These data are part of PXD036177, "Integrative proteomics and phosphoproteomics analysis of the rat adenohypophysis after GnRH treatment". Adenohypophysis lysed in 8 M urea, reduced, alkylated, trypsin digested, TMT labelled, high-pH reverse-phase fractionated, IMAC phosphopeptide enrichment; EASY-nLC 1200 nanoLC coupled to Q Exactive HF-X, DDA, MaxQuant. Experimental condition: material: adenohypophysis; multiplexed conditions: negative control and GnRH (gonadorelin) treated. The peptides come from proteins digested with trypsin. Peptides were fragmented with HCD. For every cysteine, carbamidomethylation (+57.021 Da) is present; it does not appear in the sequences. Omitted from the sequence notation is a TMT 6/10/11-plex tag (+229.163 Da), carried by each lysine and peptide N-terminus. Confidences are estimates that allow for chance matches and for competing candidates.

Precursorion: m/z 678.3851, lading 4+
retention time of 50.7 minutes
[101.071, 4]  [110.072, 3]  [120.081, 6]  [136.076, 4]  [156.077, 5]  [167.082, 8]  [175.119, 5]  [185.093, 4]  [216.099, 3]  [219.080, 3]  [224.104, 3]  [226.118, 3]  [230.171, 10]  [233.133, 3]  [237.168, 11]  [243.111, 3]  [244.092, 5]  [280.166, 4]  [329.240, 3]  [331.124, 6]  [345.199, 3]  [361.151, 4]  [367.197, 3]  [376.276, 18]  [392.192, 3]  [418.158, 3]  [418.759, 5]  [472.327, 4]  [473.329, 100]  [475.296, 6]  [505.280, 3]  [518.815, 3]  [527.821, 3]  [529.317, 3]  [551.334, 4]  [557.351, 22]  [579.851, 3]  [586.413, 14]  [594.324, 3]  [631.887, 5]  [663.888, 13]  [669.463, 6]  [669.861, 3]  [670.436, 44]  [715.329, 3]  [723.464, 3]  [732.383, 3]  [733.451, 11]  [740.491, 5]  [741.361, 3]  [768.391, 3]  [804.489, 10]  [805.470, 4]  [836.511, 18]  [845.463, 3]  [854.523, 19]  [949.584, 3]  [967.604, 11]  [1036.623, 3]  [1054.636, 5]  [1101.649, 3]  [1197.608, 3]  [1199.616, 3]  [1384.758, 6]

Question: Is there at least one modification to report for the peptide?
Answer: Yes - oxidation on M19.

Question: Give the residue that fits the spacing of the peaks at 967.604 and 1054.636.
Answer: It works out to 87.032, which fits serine (S) (residue mass 87.032).

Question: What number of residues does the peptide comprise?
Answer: 22 residues in total.

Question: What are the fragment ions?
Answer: 376.28 y1, 473.33 y2, 237.17 y2++, 586.41 y3, 733.45 y4, 804.49 y5, 1101.65 y8, 551.33 y8++, 663.89 y11++, 329.24 b1, 557.35 b3, 670.44 b4, 854.52 b6, 967.60 b7, 1054.64 b8, 1384.76 b11, 740.49 y5-CH4SO, 631.89 y11-CH4SO++, 836.51 b6-H2O, 949.58 b7-H2O, 1036.62 b8-H2O, 167.08 PS-H2O internal, 185.09 PS internal, 216.10 SQ internal, 219.08 AM(ox) internal, 226.12 PAG internal, 244.09 QD internal, 331.12 SQD internal, 418.16 SSQD internal, 101.07 Imm-Q, 230.17 cleaved tag

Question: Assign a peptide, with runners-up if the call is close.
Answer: VLDLPSLSSQDPAGPSLAM(ox)LPK (prob. 99%)